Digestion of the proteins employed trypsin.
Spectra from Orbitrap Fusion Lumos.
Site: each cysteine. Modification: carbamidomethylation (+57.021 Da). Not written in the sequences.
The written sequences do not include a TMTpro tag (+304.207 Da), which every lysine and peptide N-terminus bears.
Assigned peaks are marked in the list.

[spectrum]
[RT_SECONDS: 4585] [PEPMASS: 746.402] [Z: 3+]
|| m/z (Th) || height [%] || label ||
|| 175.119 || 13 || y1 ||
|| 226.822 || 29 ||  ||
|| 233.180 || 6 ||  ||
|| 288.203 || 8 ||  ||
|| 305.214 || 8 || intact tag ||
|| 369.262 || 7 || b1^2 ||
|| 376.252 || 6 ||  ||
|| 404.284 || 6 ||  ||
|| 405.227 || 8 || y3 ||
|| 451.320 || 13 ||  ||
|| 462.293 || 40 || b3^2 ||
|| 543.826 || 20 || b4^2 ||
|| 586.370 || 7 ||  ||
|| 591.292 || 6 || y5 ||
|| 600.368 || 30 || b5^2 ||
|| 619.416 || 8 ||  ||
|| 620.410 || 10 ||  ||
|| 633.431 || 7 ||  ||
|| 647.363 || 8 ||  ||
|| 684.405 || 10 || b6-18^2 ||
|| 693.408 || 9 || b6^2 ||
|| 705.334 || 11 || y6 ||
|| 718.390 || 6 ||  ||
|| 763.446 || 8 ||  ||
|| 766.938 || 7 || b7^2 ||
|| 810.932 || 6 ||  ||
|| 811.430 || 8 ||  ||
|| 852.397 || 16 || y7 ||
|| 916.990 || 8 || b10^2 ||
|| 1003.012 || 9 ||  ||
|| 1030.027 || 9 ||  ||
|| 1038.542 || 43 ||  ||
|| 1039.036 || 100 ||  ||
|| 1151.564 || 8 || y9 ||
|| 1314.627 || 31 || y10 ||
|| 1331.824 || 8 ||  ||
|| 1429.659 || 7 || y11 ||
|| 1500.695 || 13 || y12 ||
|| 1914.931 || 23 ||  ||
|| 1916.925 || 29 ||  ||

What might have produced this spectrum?
KADYIWFNGEMVR
Assignment confidence: very high, 99%